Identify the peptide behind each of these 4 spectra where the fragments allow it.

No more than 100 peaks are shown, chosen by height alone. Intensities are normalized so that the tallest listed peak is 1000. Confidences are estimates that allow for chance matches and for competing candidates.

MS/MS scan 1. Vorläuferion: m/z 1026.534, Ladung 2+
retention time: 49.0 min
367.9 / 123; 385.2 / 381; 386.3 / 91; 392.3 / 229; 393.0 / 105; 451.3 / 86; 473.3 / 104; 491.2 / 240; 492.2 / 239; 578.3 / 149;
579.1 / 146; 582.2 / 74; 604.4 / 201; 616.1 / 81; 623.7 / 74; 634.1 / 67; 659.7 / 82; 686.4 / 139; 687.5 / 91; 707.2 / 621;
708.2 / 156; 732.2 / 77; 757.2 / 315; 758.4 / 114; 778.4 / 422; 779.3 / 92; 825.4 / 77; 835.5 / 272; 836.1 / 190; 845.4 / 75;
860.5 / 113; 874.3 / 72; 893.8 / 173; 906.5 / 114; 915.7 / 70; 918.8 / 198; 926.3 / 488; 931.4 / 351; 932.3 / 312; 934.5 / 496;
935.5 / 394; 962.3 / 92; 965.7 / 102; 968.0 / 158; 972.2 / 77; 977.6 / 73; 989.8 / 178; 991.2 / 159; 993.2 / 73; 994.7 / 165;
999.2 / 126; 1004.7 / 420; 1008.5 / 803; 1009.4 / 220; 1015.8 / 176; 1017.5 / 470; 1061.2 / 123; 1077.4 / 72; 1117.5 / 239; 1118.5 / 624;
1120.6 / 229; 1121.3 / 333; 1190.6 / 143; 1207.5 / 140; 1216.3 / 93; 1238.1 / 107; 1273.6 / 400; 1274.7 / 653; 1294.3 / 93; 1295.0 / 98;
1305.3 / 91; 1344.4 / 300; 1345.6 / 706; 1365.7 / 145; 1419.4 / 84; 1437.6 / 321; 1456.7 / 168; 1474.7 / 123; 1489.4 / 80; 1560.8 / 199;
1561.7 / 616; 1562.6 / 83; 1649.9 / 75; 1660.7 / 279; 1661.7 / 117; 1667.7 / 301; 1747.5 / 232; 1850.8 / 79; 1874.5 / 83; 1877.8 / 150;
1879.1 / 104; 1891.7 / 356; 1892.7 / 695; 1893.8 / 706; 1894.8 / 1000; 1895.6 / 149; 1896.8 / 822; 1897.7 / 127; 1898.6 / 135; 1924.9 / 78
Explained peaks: 385.2 y(3), 686.4 y(6), 757.2 y(7), 931.4 y(9), 1117.5 y(11), 1273.6 y(13), 1344.4 y(14), 1560.8 y(16), 392.3 b(1), 491.2 b(2), 578.3 b(3), 707.2 b(4), 778.4 b(5), 835.5 b(6), 934.5 b(7), 1120.6 b(9), 1207.5 b(10), 1365.7 b(12), 1456.7 y(15)-NH3, 473.3 b(2)-H2O, 906.5 a(7), 386.3 y(3) 13C, 708.2 b(4) 13C, 758.4 y(7) 13C, 779.3 b(5) 13C
Candidates, best first:
* [+304.2071]-SVSEAGVGESSAATEPIR selected as M+1 - 0.99

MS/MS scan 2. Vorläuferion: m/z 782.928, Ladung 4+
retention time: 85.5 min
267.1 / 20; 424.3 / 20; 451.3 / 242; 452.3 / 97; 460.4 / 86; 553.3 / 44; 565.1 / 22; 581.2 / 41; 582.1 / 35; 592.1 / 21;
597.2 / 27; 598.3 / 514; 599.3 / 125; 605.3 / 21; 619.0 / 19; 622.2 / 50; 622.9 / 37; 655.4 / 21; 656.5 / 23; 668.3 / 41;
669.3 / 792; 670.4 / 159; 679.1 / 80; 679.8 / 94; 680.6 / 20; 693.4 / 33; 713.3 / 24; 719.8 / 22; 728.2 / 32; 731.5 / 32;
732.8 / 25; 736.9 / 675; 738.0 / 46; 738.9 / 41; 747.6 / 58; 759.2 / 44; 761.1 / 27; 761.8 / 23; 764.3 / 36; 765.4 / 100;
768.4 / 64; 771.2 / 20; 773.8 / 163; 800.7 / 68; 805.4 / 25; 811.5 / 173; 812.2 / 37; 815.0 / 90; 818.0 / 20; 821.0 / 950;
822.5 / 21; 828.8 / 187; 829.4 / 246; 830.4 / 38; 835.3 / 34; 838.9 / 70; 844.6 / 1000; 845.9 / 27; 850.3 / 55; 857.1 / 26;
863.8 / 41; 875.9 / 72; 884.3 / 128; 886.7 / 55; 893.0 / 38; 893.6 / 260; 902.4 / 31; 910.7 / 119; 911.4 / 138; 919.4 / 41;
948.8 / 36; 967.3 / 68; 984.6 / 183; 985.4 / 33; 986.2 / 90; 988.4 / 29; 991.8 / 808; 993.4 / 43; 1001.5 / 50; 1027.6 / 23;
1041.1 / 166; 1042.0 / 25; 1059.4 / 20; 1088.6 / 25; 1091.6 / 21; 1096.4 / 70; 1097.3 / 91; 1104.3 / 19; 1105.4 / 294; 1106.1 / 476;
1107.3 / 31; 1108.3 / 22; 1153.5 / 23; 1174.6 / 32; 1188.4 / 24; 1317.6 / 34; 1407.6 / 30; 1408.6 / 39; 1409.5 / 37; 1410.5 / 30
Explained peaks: 451.3 y(1), 598.3 y(2), 669.3 y(3), 919.4 y(5), 460.4 y(5)++, 828.8 y(12)++, 773.8 y(15)+++, 581.2 b(2), 811.5 b(4), 679.8 b(6)++, 911.4 b(11)++, 984.6 b(12)++, 1041.1 b(13)++, 1105.4 b(14)++, 844.6 b(17)+++, 424.3 a(1), 736.9 y(9)++ or b(7)++, 599.3 y(2) 13C, 670.4 y(3) 13C
Candidates, best first:
* [+304.2071]-FETEK[+304.2071]NN[+0.9840]GAGYFLEHLAFK[+304.2071] - 0.70
* [+304.2071]-FETEK[+304.2071]N[+0.9840]NGAGYFLEHLAFK[+304.2071] - 0.10

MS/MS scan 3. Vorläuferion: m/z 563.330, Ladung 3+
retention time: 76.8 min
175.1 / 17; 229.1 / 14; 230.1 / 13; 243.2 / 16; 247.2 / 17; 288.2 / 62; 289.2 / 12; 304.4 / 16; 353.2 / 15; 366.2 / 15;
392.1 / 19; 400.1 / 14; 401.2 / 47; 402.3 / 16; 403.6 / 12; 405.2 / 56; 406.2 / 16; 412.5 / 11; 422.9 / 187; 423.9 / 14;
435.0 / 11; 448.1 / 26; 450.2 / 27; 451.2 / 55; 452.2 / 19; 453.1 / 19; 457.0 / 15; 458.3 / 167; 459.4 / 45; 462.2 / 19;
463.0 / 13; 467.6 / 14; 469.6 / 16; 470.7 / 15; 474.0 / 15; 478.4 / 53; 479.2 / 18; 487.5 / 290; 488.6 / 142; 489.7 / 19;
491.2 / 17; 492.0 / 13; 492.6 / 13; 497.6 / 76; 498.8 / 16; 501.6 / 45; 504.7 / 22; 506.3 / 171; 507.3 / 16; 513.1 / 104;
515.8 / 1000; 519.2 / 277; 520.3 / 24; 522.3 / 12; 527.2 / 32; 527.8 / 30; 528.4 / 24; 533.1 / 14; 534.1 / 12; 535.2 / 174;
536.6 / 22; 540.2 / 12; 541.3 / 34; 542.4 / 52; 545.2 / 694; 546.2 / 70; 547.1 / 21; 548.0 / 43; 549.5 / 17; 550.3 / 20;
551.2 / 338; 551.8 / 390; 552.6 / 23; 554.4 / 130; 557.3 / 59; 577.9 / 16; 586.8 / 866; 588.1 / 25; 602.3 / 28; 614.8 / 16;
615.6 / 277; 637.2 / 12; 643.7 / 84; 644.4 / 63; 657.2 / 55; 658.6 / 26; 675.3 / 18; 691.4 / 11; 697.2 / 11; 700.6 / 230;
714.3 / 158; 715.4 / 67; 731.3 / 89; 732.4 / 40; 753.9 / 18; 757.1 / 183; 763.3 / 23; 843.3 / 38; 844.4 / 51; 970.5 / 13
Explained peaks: 288.2 y(2), 401.2 y(3), 458.3 y(4), 714.3 y(8), 602.3 b(3), 731.3 b(4), 844.4 b(5), 487.5 b(6)++, 515.8 b(7)++, 551.8 b(8)++, 586.8 b(9)++, 615.6 b(10)++, 643.7 b(11)++, 700.6 b(12)++, 757.1 b(13)++, 402.3 y(3) 13C, 459.4 y(4) 13C, 715.4 y(8) 13C, 732.4 b(4) 13C
Candidates, best first:
* [+304.2071]-SPLEIEGAAGGLLR selected as M+1 - 0.99

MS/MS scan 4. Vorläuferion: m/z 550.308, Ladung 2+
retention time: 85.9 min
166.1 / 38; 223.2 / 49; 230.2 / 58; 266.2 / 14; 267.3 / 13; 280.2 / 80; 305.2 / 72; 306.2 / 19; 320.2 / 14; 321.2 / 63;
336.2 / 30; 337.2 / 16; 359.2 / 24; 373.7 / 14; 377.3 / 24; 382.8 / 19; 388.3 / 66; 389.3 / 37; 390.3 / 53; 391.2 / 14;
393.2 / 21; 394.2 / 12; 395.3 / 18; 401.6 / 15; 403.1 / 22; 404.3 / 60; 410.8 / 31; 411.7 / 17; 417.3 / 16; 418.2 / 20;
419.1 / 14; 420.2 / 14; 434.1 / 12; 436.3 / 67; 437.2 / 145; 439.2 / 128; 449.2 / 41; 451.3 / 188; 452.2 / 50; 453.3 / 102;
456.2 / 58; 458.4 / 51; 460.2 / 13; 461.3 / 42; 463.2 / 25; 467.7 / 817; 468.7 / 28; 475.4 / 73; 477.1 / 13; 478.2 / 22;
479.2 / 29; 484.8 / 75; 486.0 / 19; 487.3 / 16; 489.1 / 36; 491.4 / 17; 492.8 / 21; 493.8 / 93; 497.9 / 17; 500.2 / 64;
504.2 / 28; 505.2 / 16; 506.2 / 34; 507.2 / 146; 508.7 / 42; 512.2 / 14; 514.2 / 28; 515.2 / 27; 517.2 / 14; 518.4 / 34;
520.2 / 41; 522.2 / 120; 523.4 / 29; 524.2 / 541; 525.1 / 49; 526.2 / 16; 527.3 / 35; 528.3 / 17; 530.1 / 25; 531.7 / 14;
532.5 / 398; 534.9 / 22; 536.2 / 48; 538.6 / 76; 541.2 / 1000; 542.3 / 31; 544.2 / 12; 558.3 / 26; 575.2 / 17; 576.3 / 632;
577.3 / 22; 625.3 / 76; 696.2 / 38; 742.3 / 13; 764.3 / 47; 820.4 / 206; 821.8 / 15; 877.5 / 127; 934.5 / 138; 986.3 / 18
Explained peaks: 166.1 y(1), 223.2 y(2), 280.2 y(3), 524.2 y(5), 625.3 y(6), 696.2 y(7), 404.3 b(1), 475.4 b(2), 576.3 b(3), 820.4 b(5), 877.5 b(6), 934.5 b(7), 558.3 b(3)-H2O, 541.2 p-H2O++, 525.1 y(5) 13C, 577.3 b(3) 13C
Candidates, best first:
* [+304.2071]-VATPFGGF - 0.99

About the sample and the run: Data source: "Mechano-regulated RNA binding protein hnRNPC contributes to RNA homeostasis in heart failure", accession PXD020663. The sample was prepared from Homo sapiens. Proteolysis: trypsin. Run on Orbitrap Fusion Lumos, fragmented with CID. Fragments were measured at unit resolution, so match them within 0.5 m/z.